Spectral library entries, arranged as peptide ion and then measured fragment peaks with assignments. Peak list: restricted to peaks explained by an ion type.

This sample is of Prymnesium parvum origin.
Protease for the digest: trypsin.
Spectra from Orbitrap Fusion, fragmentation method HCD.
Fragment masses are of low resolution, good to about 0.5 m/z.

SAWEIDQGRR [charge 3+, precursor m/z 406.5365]
131.11 = 100 = a2
175.12 = 75 = y1
258.69 = 50 = y4++
294.16 = 18 = b5++
316.18 = 21 = y5++
372.68 = 22 = y6++
388.21 = 31 = y3
437.26 = 31 = y7++
516.31 = 13 = y4
530.29 = 19 = y8++
Match probability: 99%

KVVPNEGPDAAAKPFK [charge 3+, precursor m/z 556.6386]
147.14 = 42 = y1
200.16 = 42 = a2
228.16 = 22 = b2
309.24 = 40 = b3-H2O
327.28 = 87 = b3
391.27 = 100 = y3
392.24 = 38 = y3 isotope
519.32 = 16 = y4
590.45 = 30 = y5
661.41 = 31 = y6
671.83 = 38 = y13++
732.36 = 15 = y7
936.57 = 14 = b9
Match probability: 99%